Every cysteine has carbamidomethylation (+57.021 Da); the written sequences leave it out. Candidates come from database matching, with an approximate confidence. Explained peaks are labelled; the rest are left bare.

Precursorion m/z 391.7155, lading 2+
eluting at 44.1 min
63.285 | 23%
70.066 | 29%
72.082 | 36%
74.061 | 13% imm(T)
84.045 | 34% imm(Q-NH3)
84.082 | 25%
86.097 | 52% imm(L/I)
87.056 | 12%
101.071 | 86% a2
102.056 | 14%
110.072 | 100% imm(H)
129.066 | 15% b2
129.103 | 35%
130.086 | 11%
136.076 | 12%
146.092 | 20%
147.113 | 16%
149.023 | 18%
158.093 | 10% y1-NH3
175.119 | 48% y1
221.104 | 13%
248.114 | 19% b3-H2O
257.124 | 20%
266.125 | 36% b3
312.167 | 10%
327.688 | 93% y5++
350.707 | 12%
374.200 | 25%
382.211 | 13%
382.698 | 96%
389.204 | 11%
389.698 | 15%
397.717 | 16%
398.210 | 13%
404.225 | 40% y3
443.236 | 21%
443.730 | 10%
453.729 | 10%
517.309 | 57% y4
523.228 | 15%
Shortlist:
1. GAHLTQR - 95%
Modified residues: none; Precursor mass error: -3.9 ppm; Share of listed intensity explained: 52%; Measured neutral mass: 781.416 Da

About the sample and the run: Conditions of this sample: organism: Synechococcus; treatment: cyanophage infection. Proteins were proteolysed with trypsin. The spectra come from Q Exactive, and fragmentation was by HCD.